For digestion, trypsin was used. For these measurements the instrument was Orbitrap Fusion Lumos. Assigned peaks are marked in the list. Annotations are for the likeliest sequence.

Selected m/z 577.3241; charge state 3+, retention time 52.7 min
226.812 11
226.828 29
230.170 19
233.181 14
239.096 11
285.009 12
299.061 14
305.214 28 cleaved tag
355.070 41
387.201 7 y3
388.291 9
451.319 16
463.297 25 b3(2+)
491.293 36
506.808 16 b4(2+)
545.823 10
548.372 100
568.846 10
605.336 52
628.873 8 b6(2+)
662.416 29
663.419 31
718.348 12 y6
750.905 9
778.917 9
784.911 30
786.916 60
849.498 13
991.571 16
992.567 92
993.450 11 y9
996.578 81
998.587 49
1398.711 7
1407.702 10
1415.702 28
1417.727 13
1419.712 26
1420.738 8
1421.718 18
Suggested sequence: [TMTpro]-K[TMTpro]GMSPFSPDR
Assignment confidence: 0.90
Mods: a TMTpro tag on the N-terminus and a TMTpro tag on K1
Chemical formula: C64[13C]14H126N16[15N]4O21S
Calculated mass: 1728.9478 Da
Matched intensity: 11%
Cleavages seen: 5 of 9
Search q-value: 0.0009
Residues whose order the peaks leave open: G2-M3, P5-F6, P8-R10